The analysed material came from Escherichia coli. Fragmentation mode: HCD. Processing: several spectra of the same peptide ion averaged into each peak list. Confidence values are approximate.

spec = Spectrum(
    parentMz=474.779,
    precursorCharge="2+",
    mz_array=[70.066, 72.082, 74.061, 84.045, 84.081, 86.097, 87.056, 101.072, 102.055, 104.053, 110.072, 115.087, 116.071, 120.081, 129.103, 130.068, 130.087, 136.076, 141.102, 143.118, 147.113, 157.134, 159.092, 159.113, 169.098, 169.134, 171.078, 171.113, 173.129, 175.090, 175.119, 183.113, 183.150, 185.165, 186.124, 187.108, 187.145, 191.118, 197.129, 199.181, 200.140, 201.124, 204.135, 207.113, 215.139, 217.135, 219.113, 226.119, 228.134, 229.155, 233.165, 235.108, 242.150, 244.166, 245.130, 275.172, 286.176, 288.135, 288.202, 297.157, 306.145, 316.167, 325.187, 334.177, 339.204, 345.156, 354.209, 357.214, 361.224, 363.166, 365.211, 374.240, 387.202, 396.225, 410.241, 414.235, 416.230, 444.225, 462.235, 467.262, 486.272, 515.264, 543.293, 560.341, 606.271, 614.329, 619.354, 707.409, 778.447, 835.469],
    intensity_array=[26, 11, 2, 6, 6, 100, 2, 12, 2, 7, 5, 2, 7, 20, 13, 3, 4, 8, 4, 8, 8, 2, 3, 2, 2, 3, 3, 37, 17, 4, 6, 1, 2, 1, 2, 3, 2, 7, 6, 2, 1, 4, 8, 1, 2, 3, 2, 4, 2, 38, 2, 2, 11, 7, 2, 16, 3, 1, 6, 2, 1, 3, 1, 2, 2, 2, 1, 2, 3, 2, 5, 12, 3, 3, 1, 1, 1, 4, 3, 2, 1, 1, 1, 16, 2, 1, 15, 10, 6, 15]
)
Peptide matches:
* LGAFSVVAGK	99%
PTMs: none
Molecular formula: C44H73N11O12
Calculated monoisotopic mass: 947.5440 Da
Matched intensity: 56%
Residues whose order the peaks leave open: S5-V6
Ions assigned:
ion	m/z
y1 +K	147.113
y2 +G	204.135
y3 +A	275.172
y4 +V	374.240
y6 +SV	560.341
y7 +F	707.409
y7 2+	354.209
y8 +A	778.447
y9 +G	835.469
b2 +LG	171.113
b3 +A	242.150
y1-H2O	129.103
y1-NH3	130.087
y2-H2O	186.124
y2-NH3	187.108
y4-NH3	357.214
a2	143.118
internal AF-CO	191.118
internal FS-CO	207.113
internal AF	219.113
internal VAG	228.134
internal FS	235.108
internal SVV	286.176
internal AFS-H2O	288.135
internal AFS	306.145
internal FSV-H2O	316.167
internal FSV	334.177
internal GAFS	363.166
imm V	72.082
imm K-NH3	84.081
imm L/I	86.097
imm F	120.081